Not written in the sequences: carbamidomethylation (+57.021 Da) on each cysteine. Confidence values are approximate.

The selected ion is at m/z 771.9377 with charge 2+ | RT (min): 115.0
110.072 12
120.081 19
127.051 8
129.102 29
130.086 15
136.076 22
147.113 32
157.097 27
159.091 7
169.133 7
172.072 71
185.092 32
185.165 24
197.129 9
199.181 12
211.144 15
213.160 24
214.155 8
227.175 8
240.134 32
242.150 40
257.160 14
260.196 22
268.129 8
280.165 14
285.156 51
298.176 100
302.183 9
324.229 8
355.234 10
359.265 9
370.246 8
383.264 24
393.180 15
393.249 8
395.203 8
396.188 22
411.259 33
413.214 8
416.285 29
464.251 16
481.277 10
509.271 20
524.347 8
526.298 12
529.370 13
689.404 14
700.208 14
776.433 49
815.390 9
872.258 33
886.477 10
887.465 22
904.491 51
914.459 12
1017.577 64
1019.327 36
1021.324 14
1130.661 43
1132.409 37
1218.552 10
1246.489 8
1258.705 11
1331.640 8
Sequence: GNLQLLQSCLGVLK
Estimated confidence: 0.99
Calculated mass: 1541.8599 Da
Matched intensity: 58%
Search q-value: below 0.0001
Order taken from the database: G1-N2
Peaks accounted for:
b(2): 172.072
y(9): 1017.577
b(3): 285.156
y(8): 904.491
y(7): 776.433
y(10): 1130.661
internal LQ: 242.150
y(1): 147.113
y(1)-H2O: 129.102
y(4): 416.285
internal GV: 157.097
internal VL-CO: 185.165
internal LGVL: 383.264
internal VL: 213.160
y(2): 260.196
y(8)-NH3: 887.465
b(4)-NH3: 396.188
b(5)-NH3: 509.271
y(1)-NH3: 130.086
y(6): 689.404
a(3): 257.160
y(5): 529.370
b(5): 526.298
internal LL-CO: 199.181
internal LQL: 355.234
y(8)-H2O: 886.477
y(3): 359.265
b(4): 413.214
internal LL: 227.175
internal LQ-CO: 214.155
b(4)-H2O: 395.203
b(3)-NH3: 268.129

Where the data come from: Derived from Dicentrarchus labrax. Digest: trypsin. Mass spectrometer: Q Exactive.